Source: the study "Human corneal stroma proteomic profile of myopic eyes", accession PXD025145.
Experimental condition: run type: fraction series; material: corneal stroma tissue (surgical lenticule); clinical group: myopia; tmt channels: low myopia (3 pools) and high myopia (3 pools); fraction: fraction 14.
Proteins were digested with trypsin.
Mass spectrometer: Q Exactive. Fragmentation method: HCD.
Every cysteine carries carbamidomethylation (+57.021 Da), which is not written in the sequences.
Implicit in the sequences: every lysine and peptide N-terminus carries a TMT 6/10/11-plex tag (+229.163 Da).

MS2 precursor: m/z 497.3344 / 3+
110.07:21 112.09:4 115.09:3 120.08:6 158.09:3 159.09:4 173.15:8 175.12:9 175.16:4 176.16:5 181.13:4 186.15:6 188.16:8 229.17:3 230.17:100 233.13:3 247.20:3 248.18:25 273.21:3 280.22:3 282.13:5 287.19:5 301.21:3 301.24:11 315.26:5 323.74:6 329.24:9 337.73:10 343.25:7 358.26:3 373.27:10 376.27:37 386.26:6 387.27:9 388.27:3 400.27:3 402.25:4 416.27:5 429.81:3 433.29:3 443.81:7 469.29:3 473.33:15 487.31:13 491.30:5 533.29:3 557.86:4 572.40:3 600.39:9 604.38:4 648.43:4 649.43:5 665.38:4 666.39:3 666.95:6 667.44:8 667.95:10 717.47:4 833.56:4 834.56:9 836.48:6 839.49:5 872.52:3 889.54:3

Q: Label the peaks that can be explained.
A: 376.27 y1 +K, 491.30 y2 +D, 604.38 y3 +L, 717.47 y4 +L, 337.73 b2^2 +KS, 387.27 b3^2 +V, 443.81 b4^2 +L, 557.86 b6^2 +LD, 358.26 y1-18, 230.17 whole tag

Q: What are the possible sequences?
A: KSVLLDK
Chance of being right: 0.98

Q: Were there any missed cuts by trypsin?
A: The missed-cleavage count is 1, with no cut after K1.

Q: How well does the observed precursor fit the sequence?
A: Referenced to the computed m/z of 497.3355, the error is -2.3 ppm.

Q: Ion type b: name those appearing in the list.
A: b2, b3, b4 and b6.

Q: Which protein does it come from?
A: Collagen alpha-3(VI) chain (COL6A3, P12111), residues 2466 to 2472.